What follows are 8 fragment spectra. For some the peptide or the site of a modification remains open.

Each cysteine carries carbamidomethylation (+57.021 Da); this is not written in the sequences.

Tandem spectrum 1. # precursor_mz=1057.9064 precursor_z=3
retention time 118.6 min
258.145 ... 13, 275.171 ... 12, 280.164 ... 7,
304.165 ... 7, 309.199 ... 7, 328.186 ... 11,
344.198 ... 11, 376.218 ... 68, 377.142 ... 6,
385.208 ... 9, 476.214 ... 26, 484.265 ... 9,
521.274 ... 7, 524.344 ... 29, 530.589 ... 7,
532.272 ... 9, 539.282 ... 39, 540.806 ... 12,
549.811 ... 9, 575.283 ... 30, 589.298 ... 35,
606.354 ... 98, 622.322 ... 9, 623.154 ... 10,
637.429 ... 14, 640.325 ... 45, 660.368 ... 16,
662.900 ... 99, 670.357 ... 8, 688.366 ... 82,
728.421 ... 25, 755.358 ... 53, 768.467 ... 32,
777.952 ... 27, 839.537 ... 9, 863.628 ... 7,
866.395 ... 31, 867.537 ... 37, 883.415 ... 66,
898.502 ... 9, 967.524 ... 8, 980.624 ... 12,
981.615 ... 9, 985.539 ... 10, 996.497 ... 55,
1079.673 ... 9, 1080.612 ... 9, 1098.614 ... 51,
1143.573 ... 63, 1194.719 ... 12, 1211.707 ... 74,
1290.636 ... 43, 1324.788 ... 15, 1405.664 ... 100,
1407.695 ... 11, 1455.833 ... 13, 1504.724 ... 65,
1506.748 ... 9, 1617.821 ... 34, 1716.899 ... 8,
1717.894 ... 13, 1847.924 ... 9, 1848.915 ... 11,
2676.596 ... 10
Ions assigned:
- y2 +QK, 275.171
- y3 +T, 376.218
- y4 +Y, 539.282
- y5 +T, 640.325
- y6 +D, 755.358
- y7 +Q, 883.415
- y8 +I, 996.497
- y9 +F, 1143.573
- y10 +F, 1290.636
- y11 +D, 1405.664
- y12 +V, 1504.724
- y13 +L, 1617.821
- y14 +V, 1716.899
- y15 +M, 1847.924
- b4, 385.208
- b5 +F, 532.272
- b6 +G, 589.298
- b7 +V, 688.366
- b9 +PI, 898.502
- b10 +S, 985.539
- b11 +I, 1098.614
- b12 +L, 1211.707
- b13 +I, 1324.788
- b14 +M, 1455.833
- y2-NH3, 258.145
- y4-H2O, 521.274
- y5-H2O, 622.322
- y7-NH3, 866.395
- b7-H2O, 670.357
- b10-H2O, 967.524
- b11-H2O, 1080.612
- a7, 660.368
- int. FGV, 304.165
- int. LVD, 328.186
- int. IMV, 344.198
- int. GDFG, 377.142
- int. PISIL, 524.344
- int. PISILI, 637.429
- y14 isotope, 1717.894
- y15 isotope, 1848.915
Top hit: VIGDFGVPISILIMVLVDFFIQDTYTQK
Probability correct: 99%
Elemental formula: C151H235N31O41S

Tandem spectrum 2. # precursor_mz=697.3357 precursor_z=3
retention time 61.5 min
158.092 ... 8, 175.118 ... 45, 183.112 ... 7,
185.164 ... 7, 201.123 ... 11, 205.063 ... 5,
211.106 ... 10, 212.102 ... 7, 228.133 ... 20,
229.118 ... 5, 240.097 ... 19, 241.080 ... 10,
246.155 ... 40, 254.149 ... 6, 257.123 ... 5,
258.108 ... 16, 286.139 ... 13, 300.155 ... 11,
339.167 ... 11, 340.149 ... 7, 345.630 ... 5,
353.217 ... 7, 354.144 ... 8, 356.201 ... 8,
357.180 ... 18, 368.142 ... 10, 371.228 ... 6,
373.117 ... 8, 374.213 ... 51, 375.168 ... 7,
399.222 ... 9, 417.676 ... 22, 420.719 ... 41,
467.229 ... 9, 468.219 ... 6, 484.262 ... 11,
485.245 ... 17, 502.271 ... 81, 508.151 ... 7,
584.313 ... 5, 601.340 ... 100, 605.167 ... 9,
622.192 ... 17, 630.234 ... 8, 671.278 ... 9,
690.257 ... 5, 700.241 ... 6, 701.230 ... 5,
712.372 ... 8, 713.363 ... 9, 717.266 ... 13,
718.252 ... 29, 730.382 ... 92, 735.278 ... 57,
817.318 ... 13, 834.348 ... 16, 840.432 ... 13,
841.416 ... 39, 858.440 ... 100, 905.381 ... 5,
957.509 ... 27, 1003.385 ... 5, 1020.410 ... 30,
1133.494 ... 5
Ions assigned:
- y1 +R, 175.118
- y2 +A, 246.155
- y3 +Q, 374.213
- y4 +Q, 502.271
- y5 +V, 601.340
- y6 +E, 730.382
- y7 +Q, 858.440
- y8 +V, 957.509
- b4, 508.151
- b5 +N, 622.192
- b6 +L, 735.278
- b7 +V, 834.348
- b8 +A, 905.381
- b9 +D, 1020.410
- b10 +L, 1133.494
- y1-NH3, 158.092
- y3-H2O, 356.201
- y4-H2O, 484.262
- y4-NH3, 485.245
- y5-NH3, 584.313
- y6-H2O, 712.372
- y6-NH3 2+, 357.180
- y7-H2O, 840.432
- y7-NH3, 841.416
- y7-H2O 2+, 420.719
- b5-NH3, 605.167
- b6-H2O, 717.266
- b6-NH3, 718.252
- b7-NH3, 817.318
- b9-NH3, 1003.385
- int. DL-CO, 201.123
- int. NL, 228.133
- int. DL, 229.118
- int. QE-H2O, 240.097
- int. QQ, 257.123
- int. QE, 258.108
- int. VAD, 286.139
- int. ADL, 300.155
- int. LVAD, 399.222
Top hit: SCQ(+0.98)MNLVADLVQEVQQAR
Probability correct: 95%
Elemental formula: C85H144N26O31S2

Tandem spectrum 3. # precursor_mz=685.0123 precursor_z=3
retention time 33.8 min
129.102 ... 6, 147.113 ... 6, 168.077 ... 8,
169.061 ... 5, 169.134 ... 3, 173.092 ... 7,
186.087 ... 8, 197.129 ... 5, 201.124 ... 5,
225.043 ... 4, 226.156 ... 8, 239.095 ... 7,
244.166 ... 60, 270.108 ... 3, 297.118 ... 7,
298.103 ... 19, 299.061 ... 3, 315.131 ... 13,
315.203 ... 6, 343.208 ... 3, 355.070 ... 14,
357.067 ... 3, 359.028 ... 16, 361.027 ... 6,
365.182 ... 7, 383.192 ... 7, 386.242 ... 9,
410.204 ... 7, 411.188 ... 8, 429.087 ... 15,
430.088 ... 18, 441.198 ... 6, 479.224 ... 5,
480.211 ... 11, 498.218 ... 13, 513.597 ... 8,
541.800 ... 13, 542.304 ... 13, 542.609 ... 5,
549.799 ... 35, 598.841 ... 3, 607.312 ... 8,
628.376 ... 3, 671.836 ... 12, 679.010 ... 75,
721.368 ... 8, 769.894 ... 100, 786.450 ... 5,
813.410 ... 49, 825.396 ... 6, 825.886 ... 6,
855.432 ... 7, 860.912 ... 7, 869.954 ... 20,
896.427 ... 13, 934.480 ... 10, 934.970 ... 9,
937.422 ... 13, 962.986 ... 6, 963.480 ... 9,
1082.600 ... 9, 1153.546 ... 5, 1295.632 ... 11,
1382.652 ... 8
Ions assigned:
- y1 +K, 147.113
- y2 +P, 244.166
- y3 +A, 315.203
- y4 +A, 386.242
- y10 2+, 549.799
- y11 2+ +D, 607.312
- y12 2+ +E, 671.836
- y13 2+ +V, 721.368
- y14 2+ +P, 769.894
- y15 2+ +S, 813.410
- y16 2+ +L, 869.954
- y17 2+ +E, 934.480
- y18 2+ +G, 962.986
- b2 +QG, 186.087
- b3 +E, 315.131
- y1-H2O, 129.102
- y2-H2O, 226.156
- b2-H2O, 168.077
- b2-NH3, 169.061
- b3-H2O, 297.118
- b3-NH3, 298.103
- b4-H2O, 410.204
- b4-NH3, 411.188
- b5-NH3, 498.218
- b9-H2O, 937.422
- b15-H2O 2+, 825.396
- b15-NH3 2+, 825.886
- b16-H2O 2+, 860.912
- b17-H2O 2+, 896.427
- prec-H2O 3+, 679.010
- int. PV-CO, 169.134
- int. PV, 197.129
- int. LS, 201.124
- int. PVED, 441.198
- y18 2+ isotope, 963.480
Top hit: QGELSPVEDQREGLEAAPK
Probability correct: 99%
Elemental formula: C86H141N25O33

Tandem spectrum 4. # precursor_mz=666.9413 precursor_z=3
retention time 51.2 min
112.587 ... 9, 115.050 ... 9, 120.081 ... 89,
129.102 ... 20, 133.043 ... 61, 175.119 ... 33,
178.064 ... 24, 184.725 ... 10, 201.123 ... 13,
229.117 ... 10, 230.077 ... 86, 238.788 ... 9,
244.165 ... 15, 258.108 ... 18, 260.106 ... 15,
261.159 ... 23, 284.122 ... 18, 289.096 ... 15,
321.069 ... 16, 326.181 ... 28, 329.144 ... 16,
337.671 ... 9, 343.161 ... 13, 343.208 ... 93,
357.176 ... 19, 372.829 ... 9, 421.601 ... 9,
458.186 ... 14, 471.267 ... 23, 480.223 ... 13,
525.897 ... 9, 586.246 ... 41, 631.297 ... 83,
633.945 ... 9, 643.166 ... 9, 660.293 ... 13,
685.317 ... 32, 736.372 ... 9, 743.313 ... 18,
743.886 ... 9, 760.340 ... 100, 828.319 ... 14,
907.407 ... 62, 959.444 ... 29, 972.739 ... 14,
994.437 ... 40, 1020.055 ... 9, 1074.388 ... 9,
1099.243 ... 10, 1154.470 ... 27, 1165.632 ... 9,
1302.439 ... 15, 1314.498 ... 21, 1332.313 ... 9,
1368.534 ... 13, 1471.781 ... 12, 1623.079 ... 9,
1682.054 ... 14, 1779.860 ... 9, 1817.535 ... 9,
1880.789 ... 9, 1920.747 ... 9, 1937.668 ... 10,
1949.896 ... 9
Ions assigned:
- y1 +R, 175.119
- y3 +PA, 343.208
- y4 +Q, 471.267
- y5 +C, 631.297
- y6 +E, 760.340
- y7 +F, 907.407
- y8 +S, 994.437
- y9 +C, 1154.470
- y10 +C, 1314.498
- b2 +NN(+0.98), 230.077
- b3 +V, 329.144
- b4 +E, 458.186
- b5 +Q, 586.246
- b6 +V, 685.317
- y3-NH3, 326.181
- y6-NH3, 743.313
- b7-NH3, 828.319
- b9-H2O, 1074.388
- int. VE-CO, 201.123
- int. VE, 229.117
- int. EQ, 258.108
- int. VC, 260.106
- int. CQ, 289.096
- int. CC, 321.069
- int. VEQ, 357.176
- Imm-F, 120.081
- Imm-C(cam), 133.043
Top hit: NN(+0.98)VEQVCCSFECQPAR
Probability correct: 80%
Other possibilities: N(+0.98)NVEQVCCSFECQPAR [20%]
The fragments leave the site open.

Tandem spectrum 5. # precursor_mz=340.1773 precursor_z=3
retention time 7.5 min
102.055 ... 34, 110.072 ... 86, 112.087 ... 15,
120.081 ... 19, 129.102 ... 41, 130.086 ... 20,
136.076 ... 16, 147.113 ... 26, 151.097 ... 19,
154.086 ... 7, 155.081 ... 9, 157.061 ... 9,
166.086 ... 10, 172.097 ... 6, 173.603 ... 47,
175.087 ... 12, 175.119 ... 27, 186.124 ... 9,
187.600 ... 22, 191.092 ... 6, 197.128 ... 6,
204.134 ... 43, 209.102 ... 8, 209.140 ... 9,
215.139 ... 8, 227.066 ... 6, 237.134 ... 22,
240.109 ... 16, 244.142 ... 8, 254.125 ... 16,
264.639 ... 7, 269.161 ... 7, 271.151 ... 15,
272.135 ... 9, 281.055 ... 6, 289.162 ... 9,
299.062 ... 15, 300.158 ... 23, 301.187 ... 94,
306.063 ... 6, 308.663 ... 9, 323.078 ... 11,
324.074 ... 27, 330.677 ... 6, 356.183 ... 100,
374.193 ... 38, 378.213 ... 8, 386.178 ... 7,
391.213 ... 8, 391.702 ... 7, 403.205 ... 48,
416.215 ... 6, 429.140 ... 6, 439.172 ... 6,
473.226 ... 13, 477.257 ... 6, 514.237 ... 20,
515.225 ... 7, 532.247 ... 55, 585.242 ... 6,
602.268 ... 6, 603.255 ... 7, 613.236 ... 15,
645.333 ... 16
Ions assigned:
- y1 +R, 175.119
- y2 +N, 289.162
- y3 +N, 403.205
- y4 +E, 532.247
- y5 +L, 645.333
- y6 2+ +H, 391.702
- b2 +HV, 237.134
- b3 +H, 374.193
- b3 2+, 187.600
- b4 2+ +L, 244.142
- b5 2+ +E, 308.663
- y2-H2O, 271.151
- y2-NH3, 272.135
- y3-NH3, 386.178
- y4-H2O, 514.237
- y4-NH3, 515.225
- b3-H2O, 356.183
- a2, 209.140
- Imm-E, 102.055
- Imm-H, 110.072
- Imm-R-NH3, 112.087
Top hit: HVHLENNR
Probability correct: 99%
Elemental formula: C42H67N17O13

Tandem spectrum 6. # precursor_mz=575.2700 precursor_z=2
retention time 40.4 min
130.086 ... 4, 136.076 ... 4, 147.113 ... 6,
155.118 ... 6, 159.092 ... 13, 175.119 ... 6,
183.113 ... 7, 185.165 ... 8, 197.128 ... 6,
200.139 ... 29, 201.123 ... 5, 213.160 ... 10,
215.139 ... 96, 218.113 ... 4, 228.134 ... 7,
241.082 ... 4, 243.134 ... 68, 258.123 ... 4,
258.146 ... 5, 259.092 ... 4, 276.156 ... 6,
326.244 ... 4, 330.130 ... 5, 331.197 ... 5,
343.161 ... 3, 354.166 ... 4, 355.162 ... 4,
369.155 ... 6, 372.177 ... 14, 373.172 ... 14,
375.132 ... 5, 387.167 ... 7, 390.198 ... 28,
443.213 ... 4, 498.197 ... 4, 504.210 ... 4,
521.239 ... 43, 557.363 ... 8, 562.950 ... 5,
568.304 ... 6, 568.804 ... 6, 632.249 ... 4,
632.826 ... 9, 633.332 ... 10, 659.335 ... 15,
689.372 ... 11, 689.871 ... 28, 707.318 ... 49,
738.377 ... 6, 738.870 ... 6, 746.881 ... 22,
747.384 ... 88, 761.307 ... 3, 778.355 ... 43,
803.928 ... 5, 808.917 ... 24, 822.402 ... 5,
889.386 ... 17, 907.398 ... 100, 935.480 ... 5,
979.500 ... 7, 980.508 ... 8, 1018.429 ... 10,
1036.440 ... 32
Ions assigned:
- y1 +K, 147.113
- y2 +E, 276.156
- y3 +N, 390.198
- y4 +M, 521.239
- y5 +W, 707.318
- y5 2+, 354.166
- y6 +A, 778.355
- y7 +Q(+0.98), 907.398
- y8 +E, 1036.440
- b2 +LE, 243.134
- b3 +Q(+0.98), 372.177
- b4 +A, 443.213
- y1-NH3, 130.086
- y2-H2O, 258.146
- y3-NH3, 373.172
- y4-NH3, 504.210
- y7-H2O, 889.386
- y8-H2O, 1018.429
- a2, 215.139
- int. EQ(+0.98)-H2O, 241.082
- int. AW, 258.123
- int. EQ(+0.98), 259.092
- int. EQ(+0.98)A, 330.130
- int. MNE, 375.132
- int. Q(+0.98)AW, 387.167
- Imm-W, 159.092
Top hit: LEQ(+0.98)AWMNEK
Probability correct: 90%
Elemental formula: C50H76N12O17S

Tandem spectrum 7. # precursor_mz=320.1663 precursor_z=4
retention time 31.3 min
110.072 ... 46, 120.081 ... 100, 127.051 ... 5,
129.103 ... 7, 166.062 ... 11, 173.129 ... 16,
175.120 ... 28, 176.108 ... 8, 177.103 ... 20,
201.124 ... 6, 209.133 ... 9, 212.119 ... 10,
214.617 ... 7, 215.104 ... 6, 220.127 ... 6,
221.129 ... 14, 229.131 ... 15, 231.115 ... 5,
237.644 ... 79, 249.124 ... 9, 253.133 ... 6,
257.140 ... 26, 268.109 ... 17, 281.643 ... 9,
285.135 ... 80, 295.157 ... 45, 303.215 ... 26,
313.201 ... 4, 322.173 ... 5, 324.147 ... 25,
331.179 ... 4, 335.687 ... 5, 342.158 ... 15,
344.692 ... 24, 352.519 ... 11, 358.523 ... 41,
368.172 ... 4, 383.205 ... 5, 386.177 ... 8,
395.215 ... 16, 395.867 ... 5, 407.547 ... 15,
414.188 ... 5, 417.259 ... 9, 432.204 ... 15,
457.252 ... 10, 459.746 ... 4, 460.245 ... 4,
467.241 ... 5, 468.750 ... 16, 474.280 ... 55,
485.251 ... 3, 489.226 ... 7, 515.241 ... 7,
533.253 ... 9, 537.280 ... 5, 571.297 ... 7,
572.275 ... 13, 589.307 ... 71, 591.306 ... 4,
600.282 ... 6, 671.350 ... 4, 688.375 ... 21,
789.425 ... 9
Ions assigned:
- y1 +R, 175.120
- y2 +K, 303.215
- y3 +N, 417.259
- y3 2+, 209.133
- y4 +G, 474.280
- y4 2+, 237.644
- y5 +D, 589.307
- y5 2+, 295.157
- y6 +V, 688.375
- y6 2+, 344.692
- y7 +T, 789.425
- y7 2+, 395.215
- y8 2+ +F, 468.750
- y9 2+ +H, 537.280
- y9 3+, 358.523
- y10 3+ +F, 407.547
- b3 +GFH, 342.158
- b4 +F, 489.226
- y4-NH3, 457.252
- y4-NH3 2+, 229.131
- y5-H2O, 571.297
- y5-NH3, 572.275
- y6-NH3, 671.350
- y6-H2O 2+, 335.687
- y8-H2O 2+, 459.746
- b3-H2O, 324.147
- a2, 177.103
- int. TV-CO, 173.129
- int. TV, 201.124
- int. VD, 215.104
- int. FT-CO, 221.129
- int. FT-H2O, 231.115
- int. FT, 249.124
- int. FH-CO, 257.140
- int. FH, 285.135
- int. FHF, 432.204
- int. HFTV, 485.251
- int. FHFT, 533.253
- Imm-H, 110.072
- Imm-F, 120.081
- y8-H2O 2+ isotope, 460.245
Top hit: GFHFTVDGNKR
Probability correct: 99%
Elemental formula: C57H84N18O16

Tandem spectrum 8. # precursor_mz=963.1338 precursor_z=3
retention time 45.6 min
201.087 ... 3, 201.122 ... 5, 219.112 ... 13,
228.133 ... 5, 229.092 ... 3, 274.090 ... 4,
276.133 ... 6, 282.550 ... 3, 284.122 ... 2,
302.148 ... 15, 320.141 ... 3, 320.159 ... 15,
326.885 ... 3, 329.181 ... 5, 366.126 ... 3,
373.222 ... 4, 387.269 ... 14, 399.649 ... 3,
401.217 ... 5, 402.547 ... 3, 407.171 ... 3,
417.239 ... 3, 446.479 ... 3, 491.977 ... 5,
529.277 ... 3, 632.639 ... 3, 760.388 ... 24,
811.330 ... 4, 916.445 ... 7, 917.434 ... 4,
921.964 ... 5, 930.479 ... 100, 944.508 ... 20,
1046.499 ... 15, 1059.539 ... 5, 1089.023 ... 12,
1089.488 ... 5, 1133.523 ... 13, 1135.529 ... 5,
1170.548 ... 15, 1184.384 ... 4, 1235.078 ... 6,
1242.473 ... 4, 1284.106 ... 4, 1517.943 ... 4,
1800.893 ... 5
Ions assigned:
- y3 +VIR, 387.269
- y8, 760.388
- y10 +AL, 944.508
- y11 +D, 1059.539
- y18 2+, 930.479
- y21 2+ +SDD, 1089.023
- y22 2+ +Y, 1170.548
- y24 2+ +VQ, 1284.106
- b2 +FA, 219.112
- b3 +T, 320.159
- y18-NH3 2+, 921.964
- b3-H2O, 302.148
- b4-H2O, 401.217
- b5-H2O, 529.277
- int. TV, 201.122
- int. VQ, 228.133
- int. TVQ, 329.181
- int. YSD, 366.126
Top hit: FATVQYSDDPRTEFGLDALGSGGDVIR with an M+1 precursor
Probability correct: 90%
Elemental formula: C126H192N34O44

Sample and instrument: Organism of origin: Homo sapiens. Enzyme: trypsin. The experiment used HCD for fragmentation.